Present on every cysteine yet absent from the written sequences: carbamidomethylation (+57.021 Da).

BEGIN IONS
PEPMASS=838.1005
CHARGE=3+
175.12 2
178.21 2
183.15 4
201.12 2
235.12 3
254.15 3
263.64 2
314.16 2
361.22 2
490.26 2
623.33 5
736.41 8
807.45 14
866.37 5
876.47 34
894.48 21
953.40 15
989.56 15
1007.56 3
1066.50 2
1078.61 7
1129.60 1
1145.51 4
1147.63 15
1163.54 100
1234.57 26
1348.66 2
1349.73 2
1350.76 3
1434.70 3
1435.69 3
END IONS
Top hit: HPPPPPLASLASLAPISSCEESVR - very high, 99%
Chemical formula: C110H178N30O35S | Precursor mass error: +0.2 ppm | Intensity explained: 92% | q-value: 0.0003 | Neutral mass: 2511.280 Da
Assignments:
ion	m/z
y10	1163.54
b9-H2O	876.47
y11	1234.57
b9	894.48
b12-H2O	1147.63
y8	953.40
b10-H2O	989.56
b8	807.45
b7	736.41
b11	1078.61
b6	623.33
y7	866.37
b10	1007.56
y13	1434.70
b2	235.12
y1	175.12
b3-H2O	314.16
y3	361.22
int(SL)	201.12
b5++	263.64
y4	490.26

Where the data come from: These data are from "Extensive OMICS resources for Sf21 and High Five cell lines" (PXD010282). Species in the dataset: Spodoptera frugiperda and Trichoplusia ni. Experimental condition: strain: High Five; material: cells; extract: tryptic peptides, high pH reversed-phase prefractionated; method: MaxQuant Andromeda peak list, HCD FTMS. Enzyme used for proteolysis: trypsin. Multiply charged fragments may be listed at their singly charged m/z, since the data were charge-deconvoluted.